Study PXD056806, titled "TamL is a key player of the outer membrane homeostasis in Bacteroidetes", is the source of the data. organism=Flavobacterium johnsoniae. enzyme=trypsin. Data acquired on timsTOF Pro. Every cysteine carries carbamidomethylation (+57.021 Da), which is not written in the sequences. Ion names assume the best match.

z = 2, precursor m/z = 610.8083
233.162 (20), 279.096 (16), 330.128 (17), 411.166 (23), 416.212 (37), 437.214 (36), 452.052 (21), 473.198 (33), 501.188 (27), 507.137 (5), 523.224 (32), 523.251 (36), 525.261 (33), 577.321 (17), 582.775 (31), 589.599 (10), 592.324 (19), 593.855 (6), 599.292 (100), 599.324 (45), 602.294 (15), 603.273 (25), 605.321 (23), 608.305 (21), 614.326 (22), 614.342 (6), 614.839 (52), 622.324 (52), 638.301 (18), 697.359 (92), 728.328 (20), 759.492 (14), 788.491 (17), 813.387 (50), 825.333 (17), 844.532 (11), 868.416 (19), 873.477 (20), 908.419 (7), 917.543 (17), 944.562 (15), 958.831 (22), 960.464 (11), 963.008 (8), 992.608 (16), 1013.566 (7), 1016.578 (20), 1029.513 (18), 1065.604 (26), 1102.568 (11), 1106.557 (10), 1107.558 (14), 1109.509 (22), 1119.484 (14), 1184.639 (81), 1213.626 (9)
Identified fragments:
599.292 y5
813.387 y7
960.464 y8
523.251 b4
622.324 b5
233.162 a2
602.294 parent-NH3++
Putative peptide: LFFN(deam)VGGFYR
Posterior probability: 0.55
Not ruled out: something unlisted, probability 0.45
Measured neutral mass: 1219.602 Da